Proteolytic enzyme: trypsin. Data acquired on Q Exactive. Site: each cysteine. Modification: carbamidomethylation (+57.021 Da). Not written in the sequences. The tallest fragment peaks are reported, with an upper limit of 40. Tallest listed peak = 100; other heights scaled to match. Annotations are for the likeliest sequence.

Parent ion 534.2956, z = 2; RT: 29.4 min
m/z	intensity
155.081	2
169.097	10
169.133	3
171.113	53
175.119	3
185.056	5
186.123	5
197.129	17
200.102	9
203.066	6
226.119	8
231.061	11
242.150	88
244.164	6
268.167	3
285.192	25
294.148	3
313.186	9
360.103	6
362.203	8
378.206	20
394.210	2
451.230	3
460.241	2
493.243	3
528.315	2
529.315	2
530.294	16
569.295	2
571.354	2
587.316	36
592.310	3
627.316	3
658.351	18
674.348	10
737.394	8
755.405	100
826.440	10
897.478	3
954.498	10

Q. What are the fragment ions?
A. int. GP (155.08), int. AP (169.10), b2 (171.11), y2-H2O (186.12), int. GAA (200.10), int. PAG (226.12), b3 (242.15), a4 (285.19), b4 (313.19), y4 (362.20), y9^2 (378.21), int. PAGPA (394.21), int. PAGPAG (451.23), y6 (530.29), y7 (587.32), y8 (658.35), y9-H2O (737.39), y9 (755.41), y10 (826.44), y11 (897.48), y12 (954.50)

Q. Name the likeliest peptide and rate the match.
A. LGAAPAGPAGTGK - 99%